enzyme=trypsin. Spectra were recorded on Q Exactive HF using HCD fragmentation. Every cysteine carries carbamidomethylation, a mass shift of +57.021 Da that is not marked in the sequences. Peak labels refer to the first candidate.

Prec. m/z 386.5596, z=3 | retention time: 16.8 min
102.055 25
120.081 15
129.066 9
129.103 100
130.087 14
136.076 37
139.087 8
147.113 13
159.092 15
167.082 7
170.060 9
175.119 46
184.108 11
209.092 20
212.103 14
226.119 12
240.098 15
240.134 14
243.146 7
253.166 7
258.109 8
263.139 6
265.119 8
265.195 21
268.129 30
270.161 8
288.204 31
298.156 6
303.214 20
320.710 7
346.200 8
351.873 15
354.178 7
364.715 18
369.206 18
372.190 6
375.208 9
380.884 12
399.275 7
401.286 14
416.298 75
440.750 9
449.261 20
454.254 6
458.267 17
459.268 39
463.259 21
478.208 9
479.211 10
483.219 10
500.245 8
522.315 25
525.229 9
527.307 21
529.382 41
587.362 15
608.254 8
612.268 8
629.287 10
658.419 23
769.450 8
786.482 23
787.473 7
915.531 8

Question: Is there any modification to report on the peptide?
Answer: No, nothing to report.

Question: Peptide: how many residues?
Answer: Its length is 9 residues.

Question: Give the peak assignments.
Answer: 147.113 = y1 +K, 416.298 = y3 +RL, 529.382 = y4 +I, 265.195 = y4++, 658.419 = y5 +E, 787.473 = y6 +E, 500.245 = b4, 629.287 = b5 +E, 129.103 = y1-H2O, 130.087 = y1-NH3, 399.275 = y3-NH3, 320.710 = y5-H2O++, 769.450 = y6-H2O, 240.134 = b2-NH3, 354.178 = b3-NH3, 483.219 = b4-NH3, 612.268 = b5-NH3, 380.884 = p-NH3+++, 372.190 = internal-KNE, 102.055 = imm. E

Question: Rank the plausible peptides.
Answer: QKNEEIRLK
Estimated probability: 98%

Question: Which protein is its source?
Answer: Two-component sensor histidine kinase (CD630_18410, Q187F1), residues 835 to 843.

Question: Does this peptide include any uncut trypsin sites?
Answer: The sequence shows 2: after K2 and R7.

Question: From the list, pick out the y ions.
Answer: y1, y3, y4, y5 and y6.